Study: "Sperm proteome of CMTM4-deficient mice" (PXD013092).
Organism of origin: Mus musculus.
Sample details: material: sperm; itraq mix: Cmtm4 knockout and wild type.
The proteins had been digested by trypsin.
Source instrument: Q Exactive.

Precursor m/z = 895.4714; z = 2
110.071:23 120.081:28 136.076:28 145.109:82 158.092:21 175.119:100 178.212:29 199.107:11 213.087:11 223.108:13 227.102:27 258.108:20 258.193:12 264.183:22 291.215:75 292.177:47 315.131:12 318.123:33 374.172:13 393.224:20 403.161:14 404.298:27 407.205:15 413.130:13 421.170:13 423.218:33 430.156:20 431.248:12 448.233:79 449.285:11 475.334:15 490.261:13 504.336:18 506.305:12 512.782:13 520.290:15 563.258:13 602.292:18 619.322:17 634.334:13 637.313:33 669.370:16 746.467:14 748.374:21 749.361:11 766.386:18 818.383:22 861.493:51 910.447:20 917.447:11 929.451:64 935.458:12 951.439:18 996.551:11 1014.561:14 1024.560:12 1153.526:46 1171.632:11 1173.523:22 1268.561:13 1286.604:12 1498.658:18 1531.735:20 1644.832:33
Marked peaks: 175.12 = y1, 393.22 = y3, 619.32 = y5, 766.39 = y6, 929.45 = y7, 1173.52 = y9, 1286.60 = y10, 504.34 = b2, 746.47 = b4, 861.49 = b5, 1024.56 = b6, 512.78 = b6++, 1171.63 = b7, 158.09 = y1-NH3, 602.29 = y5-NH3, 748.37 = y6-H2O, 749.36 = y6-NH3, 374.17 = internal-FPE, 120.08 = immonium F, 136.08 = immonium Y, 145.11 = tag ion
Plausible peptides: {"(+144.10)-SK(+144.10)IEDYFPEFAR": "99%"}
Modifications: an iTRAQ 4-plex tag on the N-terminus and an iTRAQ 4-plex tag on K2; Formula: C78[13C]6H124N18[15N]2O23; Calculated monoisotopic mass: 1788.9290 Da; Precursor error: -0.4 ppm; Share of listed intensity explained: 39%; Protein: Guanine nucleotide-binding protein G(s) subunit alpha isoforms XLas (Gnas, Q6R0H7); Residues: 1045-1056; Species: Mus musculus; Neutral mass: 1788.928 Da; Residues whose order the peaks leave open: S1-K2, P8-E9, F10-A11